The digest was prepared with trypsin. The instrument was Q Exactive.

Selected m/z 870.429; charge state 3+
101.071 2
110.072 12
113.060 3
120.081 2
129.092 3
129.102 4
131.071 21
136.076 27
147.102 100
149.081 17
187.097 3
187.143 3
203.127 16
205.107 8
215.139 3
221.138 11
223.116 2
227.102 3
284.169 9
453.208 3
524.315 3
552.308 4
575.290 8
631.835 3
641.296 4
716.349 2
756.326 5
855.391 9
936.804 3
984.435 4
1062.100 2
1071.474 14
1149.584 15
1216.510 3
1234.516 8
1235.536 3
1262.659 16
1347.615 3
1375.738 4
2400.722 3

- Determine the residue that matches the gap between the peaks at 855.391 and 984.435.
  Here the gap is 129.044, a match for glutamate (E) with its residue mass of 129.043.

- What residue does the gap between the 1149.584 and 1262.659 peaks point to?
  A gap of 113.075 fits leucine or isoleucine (L/I), residue mass 113.084.

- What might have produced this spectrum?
  LTSLHPEIEELLYSEVDNNEHK [0.99]

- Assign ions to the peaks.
  284.169 -> y2, 641.296 -> y5, 756.326 -> y6, 855.391 -> y7, 984.435 -> y8, 1071.474 -> y9, 1234.516 -> y10, 1347.615 -> y11, 215.139 -> b2, 552.308 -> b5, 1149.584 -> b10, 575.290 -> b10^2, 1262.659 -> b11, 631.835 -> b11^2, 1375.738 -> b12, 129.102 -> y1-H2O, 1216.510 -> y10-H2O, 187.143 -> a2, 524.315 -> a5, 227.102 -> internal PE, 110.072 -> Imm-H, 136.076 -> Imm-Y

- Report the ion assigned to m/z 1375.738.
  At m/z 1375.738 the ion is b12, which denotes the first 12 residues (LTSLHPEIEELL), charge 1+.